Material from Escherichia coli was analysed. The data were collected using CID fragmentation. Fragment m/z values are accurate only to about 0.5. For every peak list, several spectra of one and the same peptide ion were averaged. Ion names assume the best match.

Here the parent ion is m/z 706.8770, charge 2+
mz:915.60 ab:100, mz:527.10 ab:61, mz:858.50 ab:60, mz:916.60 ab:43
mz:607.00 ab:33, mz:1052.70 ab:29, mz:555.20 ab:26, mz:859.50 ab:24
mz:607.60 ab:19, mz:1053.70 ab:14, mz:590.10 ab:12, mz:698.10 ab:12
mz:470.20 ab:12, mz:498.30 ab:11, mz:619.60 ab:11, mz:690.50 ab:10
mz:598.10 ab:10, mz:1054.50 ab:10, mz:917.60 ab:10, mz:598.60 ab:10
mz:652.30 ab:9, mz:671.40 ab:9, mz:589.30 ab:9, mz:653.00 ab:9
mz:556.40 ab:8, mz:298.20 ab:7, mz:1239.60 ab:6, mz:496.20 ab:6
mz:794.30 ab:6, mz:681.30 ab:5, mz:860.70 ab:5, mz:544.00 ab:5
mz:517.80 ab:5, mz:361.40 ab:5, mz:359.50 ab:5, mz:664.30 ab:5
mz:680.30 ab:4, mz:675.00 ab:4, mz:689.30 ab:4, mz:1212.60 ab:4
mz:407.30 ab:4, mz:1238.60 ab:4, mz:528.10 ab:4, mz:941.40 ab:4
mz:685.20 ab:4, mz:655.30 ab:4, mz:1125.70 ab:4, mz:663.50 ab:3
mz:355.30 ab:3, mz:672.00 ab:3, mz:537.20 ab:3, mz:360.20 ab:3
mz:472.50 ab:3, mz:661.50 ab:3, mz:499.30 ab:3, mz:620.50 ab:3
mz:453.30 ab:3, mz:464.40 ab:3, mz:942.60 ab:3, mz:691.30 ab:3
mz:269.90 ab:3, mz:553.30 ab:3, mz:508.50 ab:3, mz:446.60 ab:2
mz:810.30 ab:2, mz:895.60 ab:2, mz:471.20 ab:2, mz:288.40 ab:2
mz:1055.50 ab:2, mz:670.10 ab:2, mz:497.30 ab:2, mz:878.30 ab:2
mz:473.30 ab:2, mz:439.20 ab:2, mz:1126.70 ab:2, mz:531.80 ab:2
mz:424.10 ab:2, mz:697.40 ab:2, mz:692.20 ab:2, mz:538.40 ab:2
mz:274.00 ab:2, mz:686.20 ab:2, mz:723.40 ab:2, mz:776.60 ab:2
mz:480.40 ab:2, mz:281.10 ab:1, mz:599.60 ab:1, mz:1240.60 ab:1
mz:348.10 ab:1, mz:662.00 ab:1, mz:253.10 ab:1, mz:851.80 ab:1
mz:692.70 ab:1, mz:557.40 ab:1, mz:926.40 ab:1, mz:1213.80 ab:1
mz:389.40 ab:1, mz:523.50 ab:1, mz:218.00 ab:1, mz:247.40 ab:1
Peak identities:
288.40 y2
472.50 y4
690.50 y6
858.50 y8
915.60 y9
1052.70 y10
527.10 y10(2+)
1212.60 y11
607.00 y11(2+)
663.50 y12(2+)
498.30 b4
555.20 b5
652.30 b6
723.40 b7
941.40 b9
1125.70 b11
1238.60 b12
537.20 b5-18
470.20 a4
698.10 precursor-18(2+)
499.30 b4 isotope
859.50 y8 isotope
916.60 y9 isotope
942.60 b9 isotope
1053.70 y10 isotope
1126.70 b11 isotope
Top candidate: SLC[Carbamidomethyl]HGPAAFLALR
Estimated probability: 0.99
PTMs: carbamidomethylation on C3; Share of listed intensity explained: 62%; Protein: Protein/nucleic acid deglycase 1 (hchA, P31658); Species: Escherichia coli; Stretches of unproven order: A8-F9, L10-A11